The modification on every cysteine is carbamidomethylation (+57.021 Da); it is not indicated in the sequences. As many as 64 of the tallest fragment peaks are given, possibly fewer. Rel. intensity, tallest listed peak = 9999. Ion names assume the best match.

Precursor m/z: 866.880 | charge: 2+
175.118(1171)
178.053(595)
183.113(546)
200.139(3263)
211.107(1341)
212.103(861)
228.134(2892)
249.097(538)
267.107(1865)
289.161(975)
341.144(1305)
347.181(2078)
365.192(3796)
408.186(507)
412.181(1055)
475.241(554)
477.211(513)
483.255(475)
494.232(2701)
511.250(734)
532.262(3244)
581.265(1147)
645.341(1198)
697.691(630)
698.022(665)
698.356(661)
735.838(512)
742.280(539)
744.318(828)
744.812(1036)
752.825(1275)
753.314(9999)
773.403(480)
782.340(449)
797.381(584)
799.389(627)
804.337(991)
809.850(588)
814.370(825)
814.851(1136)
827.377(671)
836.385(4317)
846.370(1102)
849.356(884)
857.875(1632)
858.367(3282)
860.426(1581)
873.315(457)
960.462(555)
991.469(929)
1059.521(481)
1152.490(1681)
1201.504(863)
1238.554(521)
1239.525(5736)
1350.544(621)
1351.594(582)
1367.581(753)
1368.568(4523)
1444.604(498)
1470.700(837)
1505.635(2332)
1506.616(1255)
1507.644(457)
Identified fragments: no assignments
Proposed peptides: none found
Measured neutral mass: 1731.745 Da

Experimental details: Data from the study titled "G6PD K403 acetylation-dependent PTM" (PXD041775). The specimen is from Homo sapiens. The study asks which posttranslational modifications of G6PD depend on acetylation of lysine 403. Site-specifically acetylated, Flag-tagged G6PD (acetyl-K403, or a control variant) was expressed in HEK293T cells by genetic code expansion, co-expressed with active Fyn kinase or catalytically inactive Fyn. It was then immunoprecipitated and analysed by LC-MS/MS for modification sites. Anti-Flag immunoprecipitation of G6PD, SDS-PAGE band excision, DTT/iodoacetamide, in-gel trypsin digestion, C18 desalting; nano reversed-phase LC (Reprosil, 60 min gradient), Q Exactive Plus positive mode, top-10 HCD. Sample details: strain: HEK293T; material: immunoprecipitated Flag-tagged G6PD (gel band); extract: anti-Flag immunoprecipitation, in-gel tryptic digest. Proteolysis: trypsin. Method used for fragmentation: HCD.